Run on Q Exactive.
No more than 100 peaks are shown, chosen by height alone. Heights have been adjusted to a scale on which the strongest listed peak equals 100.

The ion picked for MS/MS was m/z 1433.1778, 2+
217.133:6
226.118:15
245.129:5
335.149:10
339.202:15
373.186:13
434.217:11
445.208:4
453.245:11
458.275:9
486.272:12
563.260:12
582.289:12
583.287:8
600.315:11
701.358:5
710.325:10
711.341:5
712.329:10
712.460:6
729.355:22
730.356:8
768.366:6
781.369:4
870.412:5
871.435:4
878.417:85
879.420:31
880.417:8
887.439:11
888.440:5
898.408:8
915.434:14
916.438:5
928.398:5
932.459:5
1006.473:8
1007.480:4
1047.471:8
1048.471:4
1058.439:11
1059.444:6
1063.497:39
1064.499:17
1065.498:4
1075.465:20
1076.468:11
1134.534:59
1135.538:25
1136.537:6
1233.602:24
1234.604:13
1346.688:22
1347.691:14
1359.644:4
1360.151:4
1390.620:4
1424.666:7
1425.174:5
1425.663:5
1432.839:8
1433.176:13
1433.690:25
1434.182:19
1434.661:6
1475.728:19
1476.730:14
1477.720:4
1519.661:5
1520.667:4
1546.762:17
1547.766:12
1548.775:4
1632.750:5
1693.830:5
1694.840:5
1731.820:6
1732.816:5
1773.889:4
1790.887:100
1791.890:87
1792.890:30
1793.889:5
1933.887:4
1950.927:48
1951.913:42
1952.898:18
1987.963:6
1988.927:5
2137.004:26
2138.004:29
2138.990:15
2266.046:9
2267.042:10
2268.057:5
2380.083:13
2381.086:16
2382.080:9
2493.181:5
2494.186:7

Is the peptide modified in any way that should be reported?
Yes, namely carbamidomethylation on C8 and carbamidomethylation on C23.

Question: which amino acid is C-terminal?
R, that is, arginine.

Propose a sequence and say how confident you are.
FPQLNEWC[+57.0215]PFAELVAGQPAFEVC[+57.0215]R - 99%

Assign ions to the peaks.
1790.887 -> y16; 1791.890 -> y16 13C; 878.417 -> y7; 1134.534 -> y10; 1950.927 -> y17; 1951.913 -> y17 13C; 1063.497 -> y9; 879.420 -> y7 13C; 1792.890 -> y16 13C2; 2138.004 -> y18 13C; 2137.004 -> y18; 1433.690 -> p²⁺ 13C; 1135.538 -> y10 13C; 1233.602 -> y11; 729.355 -> b6; 1346.688 -> y12; 1075.465 -> b8; 1434.182 -> p²⁺ 13C2; 1475.728 -> y13; 1952.898 -> y17 13C2; 1546.762 -> y14; 1064.499 -> y9 13C; 2381.086 -> y20 13C; 339.202 -> PQL internal; 2138.990 -> y18 13C2; 226.118 -> PQ internal; 1347.691 -> y12 13C; 915.434 -> b7; 1476.730 -> y13 13C; 1433.176 -> p²⁺; 373.186 -> b3; 2380.083 -> y20; 1234.604 -> y11 13C; 563.260 -> y4; 582.289 -> PQLNE internal; 1547.766 -> y14 13C; 486.272 -> b4; 1076.468 -> b8 13C; 453.245 -> PQLN internal; 887.439 -> y16-NH3²⁺; 434.217 -> y3; 1058.439 -> b8-NH3; 600.315 -> b5; 712.329 -> b6-NH3; 2267.042 -> y19 13C; 335.149 -> y2; 710.325 -> y5; 458.275 -> a4; 2266.046 -> y19; 2382.080 -> y20 13C2; 880.417 -> y7 13C2; 898.408 -> b7-NH3; 1006.473 -> y8; 730.356 -> b6 13C; 583.287 -> PQLNE internal 13C; 1047.471 -> a8; 1424.666 -> p-NH3²⁺; 2494.186 -> y21 13C; 217.133 -> a2; 768.366 -> PQLNEW internal; 1731.820 -> b14; 1136.537 -> y10 13C2; 1059.444 -> b8-NH3 13C; 1434.661 -> p²⁺ 13C3; 2268.057 -> y19 13C2; 1425.174 -> p-NH3²⁺ 13C; 1693.830 -> y15; 711.341 -> b6-H2O; 1425.663 -> p-NH3²⁺ 13C2; 1632.750 -> b13; 1732.816 -> b14 13C; 1694.840 -> y15 13C; 916.438 -> b7 13C; 1793.889 -> y16 13C3; 245.129 -> b2; 1519.661 -> b12; 2493.181 -> y21; 701.358 -> a6; 1390.620 -> b11; 1933.887 -> y17-NH3; 781.369 -> y6; 1007.480 -> y8 13C; 1520.667 -> b12 13C; 1048.471 -> a8 13C; 445.208 -> PFAE internal; 1548.775 -> y14 13C2; 1359.644 -> y23²⁺; 1360.151 -> y23²⁺ 13C; 1065.498 -> y9 13C2; 1477.720 -> y13 13C2

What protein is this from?
Condensin-2 complex subunit H2 (NCAPH2, Q6IBW4), residues 528 to 551.

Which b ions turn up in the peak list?
b2, b3, b4, b5, b6, b7, b8, b11, b12, b13 and b14.

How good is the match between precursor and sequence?
The expected m/z is 1433.1780, making the error -0.1 ppm.

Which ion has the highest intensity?
You are looking at y16 at m/z 1790.887, which corresponds to the last 16 residues (PFAELVAGQPAFEVCR), charge 1+.